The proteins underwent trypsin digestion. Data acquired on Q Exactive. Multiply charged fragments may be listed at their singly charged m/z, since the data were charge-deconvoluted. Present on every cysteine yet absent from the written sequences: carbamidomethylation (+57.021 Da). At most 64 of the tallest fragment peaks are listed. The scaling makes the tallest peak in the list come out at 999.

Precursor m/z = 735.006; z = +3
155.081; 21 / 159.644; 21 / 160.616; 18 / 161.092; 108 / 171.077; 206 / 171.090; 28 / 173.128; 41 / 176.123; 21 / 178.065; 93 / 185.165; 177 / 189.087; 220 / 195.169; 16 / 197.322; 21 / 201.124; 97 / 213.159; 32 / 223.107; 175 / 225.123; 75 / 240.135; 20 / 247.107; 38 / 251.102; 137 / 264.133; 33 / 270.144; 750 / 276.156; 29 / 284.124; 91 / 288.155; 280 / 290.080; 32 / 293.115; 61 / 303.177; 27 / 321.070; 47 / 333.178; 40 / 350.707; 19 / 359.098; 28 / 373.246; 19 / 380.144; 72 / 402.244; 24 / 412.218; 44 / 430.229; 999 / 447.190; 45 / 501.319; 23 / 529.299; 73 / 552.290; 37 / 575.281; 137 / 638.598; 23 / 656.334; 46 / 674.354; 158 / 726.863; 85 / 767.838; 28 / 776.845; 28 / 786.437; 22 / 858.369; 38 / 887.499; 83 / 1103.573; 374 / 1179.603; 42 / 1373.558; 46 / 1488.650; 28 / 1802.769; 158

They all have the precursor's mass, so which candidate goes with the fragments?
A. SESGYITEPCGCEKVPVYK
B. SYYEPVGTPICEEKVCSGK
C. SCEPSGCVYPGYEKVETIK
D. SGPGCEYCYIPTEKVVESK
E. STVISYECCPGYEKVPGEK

E
Ion matches (b and y): 0 for A, 1 for B, 0 for C, 1 for D and 12 for E.

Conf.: 99%
Fragment annotation:
155.081 internal PG
161.092 a2
171.077 b2-H2O
173.128 internal TV-CO
185.165 internal VI-CO
189.087 b2
201.124 internal TV
213.159 internal VI
223.107 internal SY-CO
251.102 internal SY
270.144 b3-H2O
276.156 y2
284.124 internal PGE
288.155 b3
290.080 internal EC
293.115 internal YE
321.070 internal CC
333.178 y3
380.144 internal SYE
412.218 y4-H2O
430.229 y4
447.190 internal PGYE
529.299 y5
552.290 y10^2
575.281 internal PGYEK
674.354 internal PGYEKV
767.838 y13-H2O^2
776.845 y13^2
786.437 y7
858.369 y14^2
1103.573 y10
1802.769 y15